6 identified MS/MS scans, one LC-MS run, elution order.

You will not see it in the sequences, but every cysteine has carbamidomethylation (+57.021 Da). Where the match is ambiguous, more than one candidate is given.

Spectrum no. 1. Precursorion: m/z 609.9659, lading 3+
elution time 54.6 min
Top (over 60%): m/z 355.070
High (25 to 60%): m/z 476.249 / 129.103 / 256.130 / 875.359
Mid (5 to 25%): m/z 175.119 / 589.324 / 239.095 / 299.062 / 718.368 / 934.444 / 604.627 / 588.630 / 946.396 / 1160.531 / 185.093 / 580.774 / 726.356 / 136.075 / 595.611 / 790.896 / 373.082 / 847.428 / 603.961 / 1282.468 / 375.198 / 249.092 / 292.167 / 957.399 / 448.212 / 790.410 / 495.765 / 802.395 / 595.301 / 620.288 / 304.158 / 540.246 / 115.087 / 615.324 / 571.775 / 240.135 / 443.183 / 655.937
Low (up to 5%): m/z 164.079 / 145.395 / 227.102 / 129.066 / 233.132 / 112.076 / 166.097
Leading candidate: M(ox)TKYKPESEELTAER
Assignment confidence: confident, 99%
Other candidates: none
Interpreted peaks: [(136.075, "Y immonium"), (175.119, "y1"), (185.093, "b2-CH4SO"), (249.092, "b2"), (304.158, "y2"), (375.198, "y3"), (476.249, "y4"), (540.246, "b4"), (571.775, "y10-H2O^2+"), (580.774, "y10^2+"), (588.630, "prec-CH4SO^3+"), (589.324, "y5"), (603.961, "prec-H2O^3+"), (620.288, "b10^2+"), (718.368, "y6"), (726.356, "y12^2+"), (790.410, "y13^2+"), (847.428, "y7"), (934.444, "y8"), (1160.531, "y10")]

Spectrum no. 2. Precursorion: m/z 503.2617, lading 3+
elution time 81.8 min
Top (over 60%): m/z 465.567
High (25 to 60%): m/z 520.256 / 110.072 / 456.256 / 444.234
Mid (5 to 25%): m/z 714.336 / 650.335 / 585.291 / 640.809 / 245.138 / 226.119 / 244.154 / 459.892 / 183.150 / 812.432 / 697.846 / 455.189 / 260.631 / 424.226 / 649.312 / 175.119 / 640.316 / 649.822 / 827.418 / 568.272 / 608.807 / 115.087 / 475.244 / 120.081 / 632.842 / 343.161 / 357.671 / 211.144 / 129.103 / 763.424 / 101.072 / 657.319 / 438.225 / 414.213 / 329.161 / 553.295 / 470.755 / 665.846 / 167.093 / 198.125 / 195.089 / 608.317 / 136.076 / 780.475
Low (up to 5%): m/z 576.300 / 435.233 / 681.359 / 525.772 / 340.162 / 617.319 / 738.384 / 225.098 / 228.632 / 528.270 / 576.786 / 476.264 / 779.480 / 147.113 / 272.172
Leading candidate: LPQNDLLGHPM(ox)TR
Assignment confidence: confident, 99%
Other candidates: none
Interpreted peaks: [(101.072, "Q immonium"), (110.072, "H immonium"), (167.093, "internal GH-CO"), (175.119, "y1"), (183.150, "a2"), (195.089, "internal GH"), (198.125, "internal PQ-CO"), (211.144, "b2"), (226.119, "internal PQ"), (228.632, "y4-CH4SO^2+"), (260.631, "y4^2+"), (329.161, "y5^2+"), (340.162, "internal PQN"), (343.161, "internal NDL"), (357.671, "y6^2+"), (414.213, "y7^2+"), (435.233, "b4-H2O"), (455.189, "internal PQND"), (456.256, "y4-CH4SO"), (465.567, "y12^3+"), (470.755, "y8^2+"), (520.256, "y4"), (528.270, "y9^2+"), (553.295, "y10-CH4SO^2+"), (568.272, "b5"), (585.291, "y10^2+"), (640.316, "y11-H2O^2+"), (640.809, "y11-NH3^2+"), (650.335, "y6-CH4SO"), (657.319, "y5"), (665.846, "y12-CH4SO^2+"), (681.359, "b6"), (697.846, "y12^2+"), (714.336, "y6"), (763.424, "y7-CH4SO"), (827.418, "y7")]

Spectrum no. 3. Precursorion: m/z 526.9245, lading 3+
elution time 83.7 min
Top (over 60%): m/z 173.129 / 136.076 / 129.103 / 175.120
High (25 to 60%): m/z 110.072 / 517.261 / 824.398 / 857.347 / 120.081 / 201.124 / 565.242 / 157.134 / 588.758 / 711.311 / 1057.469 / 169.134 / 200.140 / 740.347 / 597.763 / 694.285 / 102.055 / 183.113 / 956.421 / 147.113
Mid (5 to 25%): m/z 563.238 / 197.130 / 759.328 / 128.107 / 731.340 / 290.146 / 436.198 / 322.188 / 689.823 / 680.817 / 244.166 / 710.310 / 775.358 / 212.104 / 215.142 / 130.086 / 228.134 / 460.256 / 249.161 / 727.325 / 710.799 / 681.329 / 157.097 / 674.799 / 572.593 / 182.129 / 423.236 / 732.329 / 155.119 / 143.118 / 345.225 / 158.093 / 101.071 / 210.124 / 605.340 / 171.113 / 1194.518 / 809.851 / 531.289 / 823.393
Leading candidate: VTALHTVYEETCR
Assignment confidence: confident, 99%
Other candidates: none
Interpreted peaks: [(102.055, "E immonium"), (110.072, "H immonium"), (136.076, "Y immonium"), (158.093, "y1-NH3"), (173.129, "a2"), (175.120, "y1"), (183.113, "b2-H2O"), (201.124, "b2"), (244.166, "a3"), (322.188, "internal ALH"), (423.236, "internal TALH"), (436.198, "y3"), (565.242, "y4"), (588.758, "y9-H2O^2+"), (597.763, "y9^2+"), (605.340, "b6-H2O"), (680.817, "y11-H2O^2+"), (689.823, "y11^2+"), (694.285, "y5"), (731.340, "y12-H2O^2+"), (740.347, "y12^2+"), (857.347, "y6"), (956.421, "y7"), (1057.469, "y8"), (1194.518, "y9")]

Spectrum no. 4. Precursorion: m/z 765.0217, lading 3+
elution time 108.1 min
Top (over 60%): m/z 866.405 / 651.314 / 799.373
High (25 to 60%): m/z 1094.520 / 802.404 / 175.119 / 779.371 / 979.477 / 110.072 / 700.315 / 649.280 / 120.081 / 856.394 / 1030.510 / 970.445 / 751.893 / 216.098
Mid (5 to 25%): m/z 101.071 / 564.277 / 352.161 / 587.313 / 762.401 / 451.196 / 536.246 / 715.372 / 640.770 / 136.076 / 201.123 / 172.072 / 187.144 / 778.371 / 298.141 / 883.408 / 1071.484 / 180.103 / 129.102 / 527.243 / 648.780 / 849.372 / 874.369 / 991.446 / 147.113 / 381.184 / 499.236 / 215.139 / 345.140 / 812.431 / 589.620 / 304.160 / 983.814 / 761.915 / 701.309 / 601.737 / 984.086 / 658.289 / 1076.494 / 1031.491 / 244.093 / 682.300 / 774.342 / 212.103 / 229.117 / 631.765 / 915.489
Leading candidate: VDHFSNVGNTQDLSQSIM(ox)ER
Assignment confidence: confident, 99%
Other candidates: none
Interpreted peaks: [(101.071, "Q immonium"), (110.072, "H immonium"), (120.081, "F immonium"), (172.072, "internal GN"), (175.119, "y1"), (201.123, "internal LS"), (216.098, "internal NT"), (229.117, "internal DL"), (244.093, "internal QD"), (304.160, "y2"), (345.140, "internal TQD"), (352.161, "b3"), (381.184, "y6-H2O^2+"), (451.196, "y3"), (499.236, "b4"), (527.243, "b10-H2O^2+"), (536.246, "b10^2+"), (564.277, "y4"), (587.313, "y5-CH4SO"), (648.780, "b12-H2O^2+"), (649.280, "b12-NH3^2+"), (651.314, "y5"), (682.300, "b6-H2O"), (715.372, "y6-CH4SO"), (779.371, "y6"), (799.373, "b7"), (802.404, "y7-CH4SO"), (849.372, "y7-NH3"), (856.394, "b8"), (866.405, "y7"), (915.489, "y8-CH4SO"), (970.445, "b9"), (979.477, "y8"), (1030.510, "y9-CH4SO"), (1071.484, "b10"), (1076.494, "y9-H2O"), (1094.520, "y9")]

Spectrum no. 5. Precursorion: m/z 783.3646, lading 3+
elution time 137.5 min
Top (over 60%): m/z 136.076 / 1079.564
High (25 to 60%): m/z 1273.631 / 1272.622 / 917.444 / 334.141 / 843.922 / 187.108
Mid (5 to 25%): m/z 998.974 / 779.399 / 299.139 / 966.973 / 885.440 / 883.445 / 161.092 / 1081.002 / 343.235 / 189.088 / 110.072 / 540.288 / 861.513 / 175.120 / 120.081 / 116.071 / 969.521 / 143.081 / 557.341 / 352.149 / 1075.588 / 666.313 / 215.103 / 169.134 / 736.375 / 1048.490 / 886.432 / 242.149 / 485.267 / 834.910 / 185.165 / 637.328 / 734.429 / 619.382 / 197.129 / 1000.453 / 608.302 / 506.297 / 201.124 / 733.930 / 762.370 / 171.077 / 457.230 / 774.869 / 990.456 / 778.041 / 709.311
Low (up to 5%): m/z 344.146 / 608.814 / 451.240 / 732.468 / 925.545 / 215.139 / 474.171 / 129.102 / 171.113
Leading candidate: STYYM(ox)EGNLGHPVFQTQFGR
Assignment confidence: confident, 99%
Other candidates: none
Interpreted peaks: [(110.072, "H immonium"), (120.081, "F immonium"), (136.076, "Y immonium"), (161.092, "a2"), (169.134, "internal PV-CO"), (171.077, "b2-H2O"), (171.113, "internal LG"), (175.120, "y1"), (189.088, "b2"), (197.129, "internal PV"), (334.141, "b3-H2O"), (352.149, "b3"), (474.171, "internal YYM(ox)"), (540.288, "y9^2+"), (608.814, "y10^2+"), (637.328, "y11^2+"), (666.313, "y17^3+"), (736.375, "y6"), (779.399, "y14^2+"), (834.910, "y15-H2O^2+"), (843.922, "y15^2+"), (883.445, "y7"), (885.440, "y16-CH4SO^2+"), (917.444, "y16^2+"), (966.973, "y17-CH4SO^2+"), (990.456, "y17-NH3^2+"), (998.974, "y17^2+"), (1079.564, "y9"), (1273.631, "y11")]

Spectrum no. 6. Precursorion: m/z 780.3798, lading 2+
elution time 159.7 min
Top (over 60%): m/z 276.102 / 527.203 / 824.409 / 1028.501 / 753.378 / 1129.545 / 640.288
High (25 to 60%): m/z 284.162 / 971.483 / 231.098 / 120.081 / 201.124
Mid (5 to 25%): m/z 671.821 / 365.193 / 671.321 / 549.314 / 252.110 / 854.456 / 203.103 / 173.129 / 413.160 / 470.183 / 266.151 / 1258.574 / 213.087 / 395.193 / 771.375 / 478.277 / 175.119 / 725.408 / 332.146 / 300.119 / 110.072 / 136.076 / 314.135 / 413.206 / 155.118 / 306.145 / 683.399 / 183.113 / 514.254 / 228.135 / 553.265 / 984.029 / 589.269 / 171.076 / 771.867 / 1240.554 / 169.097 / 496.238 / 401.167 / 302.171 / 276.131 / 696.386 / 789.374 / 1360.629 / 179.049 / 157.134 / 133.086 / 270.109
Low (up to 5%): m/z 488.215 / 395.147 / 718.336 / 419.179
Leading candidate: LSTETGFALLGGHPC
Assignment confidence: confident, 99%
Other candidates: none
Interpreted peaks: [(110.072, "H immonium"), (120.081, "F immonium"), (173.129, "a2"), (179.049, "y1"), (183.113, "b2-H2O"), (201.124, "b2"), (203.103, "internal TE-CO"), (213.087, "internal TE-H2O"), (228.135, "internal LGG"), (231.098, "internal TE"), (252.110, "internal GGH"), (276.102, "y2"), (284.162, "b3-H2O"), (302.171, "b3"), (306.145, "internal TGF"), (314.135, "internal TET-H2O"), (332.146, "internal TET"), (365.193, "internal LGGH"), (395.147, "y3-H2O"), (413.160, "y3"), (413.206, "b4-H2O"), (419.179, "internal STET"), (470.183, "y4"), (514.254, "b5-H2O"), (527.203, "y5"), (640.288, "y6"), (671.321, "y13-H2O^2+"), (671.821, "y13-H2O^2+ M+1"), (718.336, "b7-H2O"), (753.378, "y7"), (771.375, "prec-H2O^2+"), (771.867, "prec-NH3^2+"), (789.374, "b8-H2O"), (824.409, "y8"), (971.483, "y9"), (1028.501, "y10"), (1129.545, "y11")]

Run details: Species of origin: Homo sapiens. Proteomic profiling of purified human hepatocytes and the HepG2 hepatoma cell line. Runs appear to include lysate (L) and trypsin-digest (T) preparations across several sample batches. Experimental condition: method: Q Exactive, LC-MS/MS. Fragmentation = HCD.